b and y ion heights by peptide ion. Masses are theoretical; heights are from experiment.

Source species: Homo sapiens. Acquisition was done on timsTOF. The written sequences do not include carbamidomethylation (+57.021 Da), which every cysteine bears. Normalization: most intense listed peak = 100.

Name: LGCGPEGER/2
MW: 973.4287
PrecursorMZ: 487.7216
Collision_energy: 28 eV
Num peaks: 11
304.1616 12 y2
331.1435 14 b3
361.1830 25 y3
388.1649 16 b4
490.2256 26 y4
587.2784 66 y5
614.2603 5 b6
644.2998 100 y6
671.2817 9 b7
804.3305 31 y7
861.3519 96 y8

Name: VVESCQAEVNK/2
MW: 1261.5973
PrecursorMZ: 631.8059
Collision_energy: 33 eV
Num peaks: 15
199.1441 29 b2
261.1557 10 y2
328.1867 33 b3
360.2242 17 y3
489.2667 32 y4
560.3038 46 y5
688.3624 25 y6
703.3079 10 b6
774.3451 25 b7
848.3931 37 y7
903.3876 8 b8
935.4251 44 y8
1002.4561 24 b9
1064.4677 100 y9
1163.5361 25 y10

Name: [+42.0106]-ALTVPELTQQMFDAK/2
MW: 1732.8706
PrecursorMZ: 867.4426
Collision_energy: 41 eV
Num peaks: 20
227.1390 21 b2
328.1867 83 b3
427.2551 100 b4
480.2453 43 y4
524.3079 22 b5
611.2858 33 y5
653.3505 26 b6
739.3444 41 y6
766.4345 18 b7
867.4029 42 y7
867.4822 30 b8
968.4506 35 y8
995.5408 19 b9
1081.5347 24 y9
1123.5994 16 b10
1210.5773 24 y10
1254.6399 17 b11
1307.6300 72 y11
1406.6985 16 y12
1507.7461 26 y13

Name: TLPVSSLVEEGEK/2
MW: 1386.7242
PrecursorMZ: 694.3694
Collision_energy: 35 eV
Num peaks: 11
333.1768 76 y3
411.2602 43 b4
462.2195 62 y4
591.2620 49 y5
690.3304 41 y6
698.4083 100 b7
803.4146 50 y7
890.4465 96 y8
977.4786 93 y9
1076.5470 63 y10
1173.5997 94 y11

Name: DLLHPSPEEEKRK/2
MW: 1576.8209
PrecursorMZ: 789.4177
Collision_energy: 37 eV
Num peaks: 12
431.3089 66 y3
479.2613 87 b4
560.3515 67 y4
576.3140 94 b5
663.3461 99 b6
689.3940 57 y5
889.4414 43 b8
915.4894 79 y7
1002.5214 39 y8
1099.5742 100 y9
1147.5266 76 b10
1236.6332 67 y10

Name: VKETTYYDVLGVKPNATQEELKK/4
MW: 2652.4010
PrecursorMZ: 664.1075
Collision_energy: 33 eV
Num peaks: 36
228.1707 16 b2
275.2078 21 y2
357.2133 12 b3
388.2918 14 y3
438.2453 29 y7²⁺
443.2213 33 b7²⁺
458.2609 13 b4
500.7347 39 b8²⁺
517.3344 12 y4
550.2689 25 b9²⁺
559.3086 6 b5
579.3117 28 y10²⁺
643.3591 18 y11²⁺
646.3770 10 y5
721.4041 100 y13²⁺
722.3719 48 b6
774.4356 31 y6
777.9461 58 y14²⁺
827.4803 30 y15²⁺
875.4833 17 y7
884.9938 35 y16²⁺
885.4352 20 b7
889.9698 32 b16²⁺
940.4937 9 b17²⁺
946.5204 15 y8
966.5255 17 y17²⁺
1000.4622 44 b8
1048.0571 14 y18²⁺
1060.5634 29 y9
1099.5306 36 b9
1157.6161 32 y10
1212.6146 14 b10
1213.6261 7 y21²⁺
1269.6361 13 b11
1285.7111 10 y11
1368.7046 19 b12

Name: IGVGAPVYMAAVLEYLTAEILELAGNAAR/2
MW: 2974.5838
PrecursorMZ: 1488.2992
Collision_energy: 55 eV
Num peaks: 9
559.2947 100 y6
672.3787 59 y7
801.4213 99 y8
888.4648 50 b9
914.5054 41 y9
959.5019 43 b10
1129.6074 50 b12
1242.6915 66 b13
1371.7341 37 b14

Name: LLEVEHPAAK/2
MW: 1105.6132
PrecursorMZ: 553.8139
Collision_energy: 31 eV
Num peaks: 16
218.1499 12 y2
227.1754 6 b2
289.1870 5 y3
356.2180 18 b3
386.2398 61 y4
455.2864 11 b4
523.2987 22 y5
584.3290 12 b5
652.3413 35 y6
721.3879 7 b6
751.4097 60 y7
818.4407 4 b7
880.4523 100 y8
889.4778 4 b8
960.5149 7 b9
993.5364 21 y9

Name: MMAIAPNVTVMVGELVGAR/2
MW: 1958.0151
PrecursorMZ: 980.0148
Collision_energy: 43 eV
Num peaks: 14
303.1775 55 y3
334.1254 77 b3
447.2094 100 b4
518.2465 50 b5
701.3940 71 y7
828.4106 46 b8
929.4583 42 b9
931.5030 38 y9
1028.5267 32 b10
1030.5714 58 y10
1131.6190 25 y11
1258.6356 32 b12
1441.7832 47 y14
1512.8203 45 y15